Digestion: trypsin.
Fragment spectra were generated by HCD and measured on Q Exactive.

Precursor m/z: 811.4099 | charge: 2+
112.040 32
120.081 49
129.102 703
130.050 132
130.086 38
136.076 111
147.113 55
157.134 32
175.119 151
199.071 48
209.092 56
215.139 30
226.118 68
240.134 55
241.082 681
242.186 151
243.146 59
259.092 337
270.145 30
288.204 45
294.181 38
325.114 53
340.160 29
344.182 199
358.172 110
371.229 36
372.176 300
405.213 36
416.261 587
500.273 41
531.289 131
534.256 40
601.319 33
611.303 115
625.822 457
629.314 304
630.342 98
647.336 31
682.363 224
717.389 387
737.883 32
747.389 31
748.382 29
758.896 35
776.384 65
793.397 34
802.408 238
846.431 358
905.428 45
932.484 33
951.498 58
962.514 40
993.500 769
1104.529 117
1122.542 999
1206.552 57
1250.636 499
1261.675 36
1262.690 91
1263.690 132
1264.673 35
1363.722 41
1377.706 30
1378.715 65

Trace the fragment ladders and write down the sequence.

With m/z 811.4099 and charge 2+, the precursor has a neutral mass of 1620.805 Da.

y series, C-terminal residue first, counted from water plus a proton (19.018):
y1 175.119: +156.101 = R
y2 288.204: +113.085 = L/I
y 416.261: +128.057 = a mass that would fit Q, or A + G
y 531.289: +115.028 = D
y 717.389: +186.100 = a mass that would fit S + V
y 846.431: +129.042 = E
y 993.500: +147.069 = F
y 1122.542: +129.042 = E
y 1250.636: +128.094 = K
y 1363.722: +113.086 = L/I
From: last y ion; to: whole peptide (MH+); difference: 258.09 = a gap consistent with E + E

Reading the b ions from the N-terminus, with a proton (1.007) as the start:
b1 130.050: +129.043 = a gap consistent with E
b2 259.092: +129.042 = E
b3 372.176: +113.084 = L/I
b4 500.273: +128.097 = K
b5 629.314: +129.041 = E
b6 776.384: +147.070 = F
b7 905.428: +129.044 = E
b 1206.552: +301.124 = a mass that would fit D + W

Together the steps give {129.043}ELKEFE{186.100}D{128.057}LR, with each open stretch written as its mass. L stands for leucine or isoleucine, which have the same mass.

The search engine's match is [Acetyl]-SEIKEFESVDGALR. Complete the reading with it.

Gap 129.043 -> [Acetyl]-S (129.043)
Gap 186.100 -> SV (186.100)
Gap 128.057 -> GA (128.059)
The whole peptide comes to 1620.800 Da, against 1620.805 measured.

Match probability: 0.99
Matched peaks:
m/z 175.119: y(1)
m/z 288.204: y(2)
m/z 416.261: y(4)
m/z 531.289: y(5)
m/z 717.389: y(7)
m/z 846.431: y(8)
m/z 993.500: y(9)
m/z 1122.542: y(10)
m/z 1250.636: y(11)
m/z 625.822: y(11)^2+
m/z 1363.722: y(12)
m/z 682.363: y(12)^2+
m/z 130.050: b(1)
m/z 259.092: b(2)
m/z 372.176: b(3)
m/z 500.273: b(4)
m/z 629.314: b(5)
m/z 776.384: b(6)
m/z 905.428: b(7)
m/z 1206.552: b(10)
m/z 1104.529: y(10)-18
m/z 737.883: y(13)-18^2+
m/z 241.082: b(2)-18
m/z 611.303: b(5)-18
m/z 344.182: a(3)
m/z 601.319: a(5)
m/z 748.382: a(6)
m/z 802.408: p-18^2+
m/z 242.186: int IK
m/z 371.229: int EIK
m/z 405.213: int KEF
m/z 534.256: int KEFE
m/z 120.081: imm F